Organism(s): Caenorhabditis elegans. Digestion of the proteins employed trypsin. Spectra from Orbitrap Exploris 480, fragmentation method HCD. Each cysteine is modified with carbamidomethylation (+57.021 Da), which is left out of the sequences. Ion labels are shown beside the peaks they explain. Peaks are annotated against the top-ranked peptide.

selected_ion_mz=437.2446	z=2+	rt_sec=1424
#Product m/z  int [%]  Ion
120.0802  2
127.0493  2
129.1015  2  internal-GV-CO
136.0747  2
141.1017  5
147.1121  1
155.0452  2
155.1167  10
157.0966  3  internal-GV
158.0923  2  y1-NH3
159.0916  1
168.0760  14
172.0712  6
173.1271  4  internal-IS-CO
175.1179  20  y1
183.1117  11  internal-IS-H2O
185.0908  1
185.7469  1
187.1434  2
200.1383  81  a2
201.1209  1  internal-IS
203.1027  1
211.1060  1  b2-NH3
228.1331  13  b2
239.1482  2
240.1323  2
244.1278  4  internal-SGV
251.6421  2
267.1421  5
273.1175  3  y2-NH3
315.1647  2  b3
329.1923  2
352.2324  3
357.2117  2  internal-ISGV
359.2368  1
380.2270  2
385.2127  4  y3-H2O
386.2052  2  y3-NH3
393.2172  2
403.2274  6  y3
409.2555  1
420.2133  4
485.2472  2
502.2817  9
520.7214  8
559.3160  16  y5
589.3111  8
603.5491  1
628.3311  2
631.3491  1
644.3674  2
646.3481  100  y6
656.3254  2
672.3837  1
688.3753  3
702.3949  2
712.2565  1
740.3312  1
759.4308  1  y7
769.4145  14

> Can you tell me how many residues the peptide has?
8 residues.

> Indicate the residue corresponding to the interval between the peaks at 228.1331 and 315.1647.
The residue mass of serine (S) is 87.0320, which matches the gap of 87.0316.

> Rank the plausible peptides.
NISGVIDR
How sure: 0.95

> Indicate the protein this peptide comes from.
SXP/RAL-2 family protein Ani s 5-like cation-binding domain-containing protein (srlf-31, Q23614), residues 93 to 100.

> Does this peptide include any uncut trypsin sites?
None present.

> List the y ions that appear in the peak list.
y1, y3, y5, y6 and y7.